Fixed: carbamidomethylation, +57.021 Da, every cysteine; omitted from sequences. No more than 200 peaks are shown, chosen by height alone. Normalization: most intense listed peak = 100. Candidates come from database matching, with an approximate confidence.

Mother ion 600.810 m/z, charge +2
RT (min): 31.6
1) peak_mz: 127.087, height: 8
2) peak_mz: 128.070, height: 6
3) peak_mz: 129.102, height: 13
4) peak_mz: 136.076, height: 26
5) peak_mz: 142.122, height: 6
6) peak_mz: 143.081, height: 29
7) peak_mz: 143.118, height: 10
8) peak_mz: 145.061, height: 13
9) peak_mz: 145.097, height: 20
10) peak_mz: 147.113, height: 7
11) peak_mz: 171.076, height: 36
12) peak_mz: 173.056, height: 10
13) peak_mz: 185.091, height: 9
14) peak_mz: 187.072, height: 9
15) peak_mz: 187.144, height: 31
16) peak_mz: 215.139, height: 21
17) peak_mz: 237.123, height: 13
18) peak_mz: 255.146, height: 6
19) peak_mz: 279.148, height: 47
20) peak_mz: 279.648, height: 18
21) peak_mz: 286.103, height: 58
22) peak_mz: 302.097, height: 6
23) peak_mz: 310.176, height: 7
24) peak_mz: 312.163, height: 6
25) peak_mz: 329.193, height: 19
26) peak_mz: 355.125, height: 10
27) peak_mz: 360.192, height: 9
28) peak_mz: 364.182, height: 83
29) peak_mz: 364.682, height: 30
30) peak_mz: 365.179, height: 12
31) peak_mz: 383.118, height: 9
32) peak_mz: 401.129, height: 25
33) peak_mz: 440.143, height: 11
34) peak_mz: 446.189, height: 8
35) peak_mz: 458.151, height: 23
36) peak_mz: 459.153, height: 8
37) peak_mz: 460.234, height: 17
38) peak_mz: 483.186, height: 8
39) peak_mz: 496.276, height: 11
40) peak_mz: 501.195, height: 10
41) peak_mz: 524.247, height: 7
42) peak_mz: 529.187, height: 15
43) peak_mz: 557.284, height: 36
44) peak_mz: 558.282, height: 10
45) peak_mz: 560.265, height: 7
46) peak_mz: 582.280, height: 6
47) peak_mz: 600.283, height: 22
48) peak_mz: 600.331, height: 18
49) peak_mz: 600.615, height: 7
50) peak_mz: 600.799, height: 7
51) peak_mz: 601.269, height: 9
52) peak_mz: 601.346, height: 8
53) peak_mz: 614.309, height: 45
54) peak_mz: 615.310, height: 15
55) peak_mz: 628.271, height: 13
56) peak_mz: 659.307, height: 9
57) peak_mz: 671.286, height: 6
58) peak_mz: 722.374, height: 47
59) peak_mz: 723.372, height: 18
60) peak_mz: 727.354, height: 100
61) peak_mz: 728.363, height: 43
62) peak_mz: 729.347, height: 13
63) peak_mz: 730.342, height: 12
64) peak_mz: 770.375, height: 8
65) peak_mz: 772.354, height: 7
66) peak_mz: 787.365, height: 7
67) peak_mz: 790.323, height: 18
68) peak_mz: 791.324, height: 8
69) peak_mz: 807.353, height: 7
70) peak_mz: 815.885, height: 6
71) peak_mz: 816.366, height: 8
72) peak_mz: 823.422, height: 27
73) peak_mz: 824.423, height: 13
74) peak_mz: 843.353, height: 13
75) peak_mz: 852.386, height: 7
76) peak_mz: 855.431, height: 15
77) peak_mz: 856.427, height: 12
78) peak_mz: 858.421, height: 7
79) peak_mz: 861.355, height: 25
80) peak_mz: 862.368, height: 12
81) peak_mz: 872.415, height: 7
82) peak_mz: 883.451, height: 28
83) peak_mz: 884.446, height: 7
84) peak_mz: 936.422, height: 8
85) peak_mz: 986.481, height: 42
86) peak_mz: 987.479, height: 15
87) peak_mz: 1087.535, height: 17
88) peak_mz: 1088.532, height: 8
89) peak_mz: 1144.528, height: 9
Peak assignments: y1 +K = 147.113; y2 +Y = 310.176; y4 +SV = 496.276; y6 +PE = 722.374; y7 +T = 823.422; y8 +Y = 986.481; y9 +T = 1087.535; b2 +IT = 215.139; y1-H2O = 129.102; b3-H2O = 360.192; a2 = 187.144; imm. Y = 136.076; y6 iso1 = 723.372; y7 iso1 = 824.423; y8 iso1 = 987.479; y9 iso1 = 1088.532
Candidate sequences:
1) ITYTPESVYK | confident
Modified residues: none
Elemental formula: C56H85N11O18
Theoretical neutral mass: 1199.6074 Da
Share of listed intensity explained: 21%
Protein match: Schlafen family member 5 (Slfn5, A0A096MK60)
Order not fixed by the main ion series: P5-E6, S7-V8

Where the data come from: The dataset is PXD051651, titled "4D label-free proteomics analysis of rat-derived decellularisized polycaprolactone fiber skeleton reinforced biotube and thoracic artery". Taxonomy: Rattus norvegicus. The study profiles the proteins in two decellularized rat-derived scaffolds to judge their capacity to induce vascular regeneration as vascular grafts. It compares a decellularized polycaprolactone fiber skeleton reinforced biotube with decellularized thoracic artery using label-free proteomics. The sample: material: decellularized polycaprolactone fiber reinforced biotube. Cleavage enzyme: trypsin. MS2 spectra: HCD, acquired on Orbitrap Fusion.